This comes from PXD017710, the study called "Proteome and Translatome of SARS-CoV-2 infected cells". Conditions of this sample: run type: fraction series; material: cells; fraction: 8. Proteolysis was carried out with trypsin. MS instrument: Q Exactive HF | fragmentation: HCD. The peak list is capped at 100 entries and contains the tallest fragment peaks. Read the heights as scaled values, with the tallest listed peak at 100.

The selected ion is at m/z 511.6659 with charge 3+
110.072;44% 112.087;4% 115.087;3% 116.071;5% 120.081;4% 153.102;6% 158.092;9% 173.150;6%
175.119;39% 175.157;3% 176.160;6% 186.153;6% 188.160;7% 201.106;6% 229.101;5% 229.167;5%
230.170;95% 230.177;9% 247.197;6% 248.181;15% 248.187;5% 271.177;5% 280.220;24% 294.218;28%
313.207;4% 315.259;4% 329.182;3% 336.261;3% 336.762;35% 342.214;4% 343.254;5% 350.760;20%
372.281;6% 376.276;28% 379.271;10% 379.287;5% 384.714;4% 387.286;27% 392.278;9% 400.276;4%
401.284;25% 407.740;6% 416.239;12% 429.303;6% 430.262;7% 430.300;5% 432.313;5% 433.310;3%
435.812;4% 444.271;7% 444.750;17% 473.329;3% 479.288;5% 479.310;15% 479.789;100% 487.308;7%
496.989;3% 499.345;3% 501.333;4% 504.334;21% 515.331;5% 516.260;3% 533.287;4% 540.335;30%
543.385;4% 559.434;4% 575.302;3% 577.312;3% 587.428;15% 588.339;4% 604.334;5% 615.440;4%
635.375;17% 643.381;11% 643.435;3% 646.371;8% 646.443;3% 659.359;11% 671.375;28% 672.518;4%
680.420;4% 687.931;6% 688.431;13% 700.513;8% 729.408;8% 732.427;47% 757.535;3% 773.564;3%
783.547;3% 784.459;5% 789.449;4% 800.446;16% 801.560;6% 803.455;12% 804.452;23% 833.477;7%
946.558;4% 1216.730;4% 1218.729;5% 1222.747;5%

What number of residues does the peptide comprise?
7 amino acid residues.

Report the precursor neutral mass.
1531.976 Da, calculated as (m/z − 1.00728) × 3.

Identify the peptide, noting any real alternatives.
(tmt)-K(tmt)LTPMQK(tmt) (99%)

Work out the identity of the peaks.
| m/z | ion |
|---|---|
| 230.170 | cleaved tag |
| 294.218 | b1++ |
| 350.760 | b2++ |
| 376.276 | y1 |
| 392.278 | b3-H2O++ |
| 401.284 | b3++ |
| 487.308 | y2-NH3 |
| 504.334 | y2 |
| 515.331 | b5++ |
| 559.434 | a1 |
| 587.428 | b1 |
| 635.375 | y3 |
| 672.518 | a2 |
| 700.513 | b2 |
| 732.427 | y4 |
| 773.564 | a3 |
| 783.547 | b3-H2O |
| 801.560 | b3 |
| 833.477 | y5 |
| 946.558 | y6 |

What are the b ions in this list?
b1, b2, b3 and b5.

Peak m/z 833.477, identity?
The signal at m/z 833.477 corresponds to y5, namely the last 5 residues (TPMQK), charge 1+.

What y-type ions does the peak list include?
y1, y2, y3, y4, y5 and y6.